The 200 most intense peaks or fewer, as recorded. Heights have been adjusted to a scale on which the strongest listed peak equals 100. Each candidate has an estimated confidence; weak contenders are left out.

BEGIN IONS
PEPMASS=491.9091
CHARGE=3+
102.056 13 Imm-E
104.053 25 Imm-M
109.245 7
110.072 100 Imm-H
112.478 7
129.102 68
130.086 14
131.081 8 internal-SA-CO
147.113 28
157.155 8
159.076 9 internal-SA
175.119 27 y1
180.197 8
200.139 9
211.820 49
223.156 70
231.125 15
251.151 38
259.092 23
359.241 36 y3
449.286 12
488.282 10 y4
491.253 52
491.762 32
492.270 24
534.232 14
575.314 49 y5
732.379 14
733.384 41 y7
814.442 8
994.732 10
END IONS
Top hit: KHAGESMSASEIAR 90%
PTMs: none
Formula: C59H100N20O22S
Protein's organism: Bacillus subtilis
Observed mass: 1472.705 Da
Stretches of unproven order: K1-M7, S8-A9, I12-A13

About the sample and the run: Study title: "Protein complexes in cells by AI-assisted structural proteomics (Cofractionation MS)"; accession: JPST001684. In terms of species, the sample is from Bacillus subtilis subsp. subtilis str. 168. Digestion was done with trypsin. Instrument used: Q Exactive.